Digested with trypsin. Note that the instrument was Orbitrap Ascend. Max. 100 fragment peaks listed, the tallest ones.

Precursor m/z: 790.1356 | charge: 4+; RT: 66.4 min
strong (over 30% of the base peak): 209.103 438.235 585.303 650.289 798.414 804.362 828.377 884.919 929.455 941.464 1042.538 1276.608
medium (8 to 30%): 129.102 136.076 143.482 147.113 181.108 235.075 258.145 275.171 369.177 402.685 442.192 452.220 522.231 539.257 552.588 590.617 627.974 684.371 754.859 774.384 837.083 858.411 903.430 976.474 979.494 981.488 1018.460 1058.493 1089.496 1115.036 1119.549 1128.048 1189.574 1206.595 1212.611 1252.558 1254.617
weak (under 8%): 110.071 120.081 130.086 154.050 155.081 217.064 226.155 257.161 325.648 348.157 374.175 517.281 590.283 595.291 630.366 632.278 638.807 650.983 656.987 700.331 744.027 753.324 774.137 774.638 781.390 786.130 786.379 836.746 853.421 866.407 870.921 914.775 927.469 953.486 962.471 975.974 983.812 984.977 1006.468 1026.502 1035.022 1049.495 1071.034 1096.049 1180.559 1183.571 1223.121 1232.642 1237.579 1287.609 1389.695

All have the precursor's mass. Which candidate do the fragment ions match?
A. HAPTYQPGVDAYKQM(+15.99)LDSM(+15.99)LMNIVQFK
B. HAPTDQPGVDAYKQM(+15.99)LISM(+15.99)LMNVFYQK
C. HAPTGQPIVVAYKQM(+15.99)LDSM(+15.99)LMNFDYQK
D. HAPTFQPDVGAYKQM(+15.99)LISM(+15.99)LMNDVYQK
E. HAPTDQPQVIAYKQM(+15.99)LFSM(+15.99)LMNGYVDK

B, namely HAPTDQPGVDAYKQM(+15.99)LISM(+15.99)LMNVFYQK. Ion types: b and y; matched: 4 for A, 45 for B, 7 for C, 5 for D and 10 for E.

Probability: 99%
Fragment assignments: 110.07 [imm(H)]; 120.08 [imm(F)]; 129.10 [y(1)-H2O]; 130.09 [y(1)-NH3]; 136.08 [imm(Y)]; 147.11 [y(1)]; 155.08 [internal-PG]; 181.11 [a(2)]; 209.10 [b(2)]; 217.06 [internal-SM(+15.99)-H2O]; 235.08 [internal-SM(+15.99)]; 257.16 [y(2)-H2O]; 258.15 [y(2)-NH3]; 275.17 [y(2)]; 325.65 [b(6)(2+)]; 348.16 [internal-ISM(+15.99)]; 369.18 [internal-PGVD]; 374.18 [b(7)(2+)]; 402.69 [b(8)(2+)]; 438.24 [y(3)]; 442.19 [internal-PTDQ]; 452.22 [b(9)(2+)]; 517.28 [internal-KQM(+15.99)L]; 522.23 [b(5)]; 552.59 [b(15)(3+)]; 585.30 [y(4)]; 590.28 [b(16)(3+)]; 590.62 [b(16)(3+) M+1]; 595.29 [y(9)(2+)]; 627.97 [b(17)(3+)]; 632.28 [b(6)-H2O]; 638.81 [y(10)(2+)]; 650.29 [b(6)]; 656.99 [b(18)(3+)]; 684.37 [y(5)]; 754.86 [b(14)(2+)]; 774.14 [precursor-CH4SO(4+)]; 774.38 [precursor-CH4SO(4+) M+1]; 774.64 [precursor-CH4SO(4+) M+2]; 781.39 [y(6)-NH3]; 798.41 [y(6)]; 804.36 [b(8)]; 828.38 [b(15)(2+)]; 836.75 [y(21)(3+)]; 858.41 [b(23)(3+)]; 884.92 [b(16)(2+)]; 903.43 [b(9)]; 929.46 [y(7)]; 941.46 [b(17)(2+)]; 953.49 [y(15)(2+)]; 975.97 [b(18)-H2O(2+)]; 976.47 [b(18)-H2O(2+) M+1]; 983.81 [y(25)(3+)]; 984.98 [b(18)(2+)]; 1018.46 [b(10)]; 1026.50 [y(16)-NH3(2+)]; 1035.02 [y(16)(2+)]; 1042.54 [y(8)]; 1049.50 [b(19)-H2O(2+)]; 1058.49 [b(19)(2+)]; 1089.50 [b(11)]; 1096.05 [y(18)-CH4SO(2+)]; 1115.04 [b(20)(2+)]; 1128.05 [y(18)(2+)]; 1180.56 [b(21)(2+)]; 1189.57 [y(9)]; 1212.61 [y(10)-CH4SO]; 1237.58 [b(22)(2+)]; 1252.56 [b(12)]; 1254.62 [y(21)(2+)]; 1276.61 [y(10)]; 1389.70 [y(11)]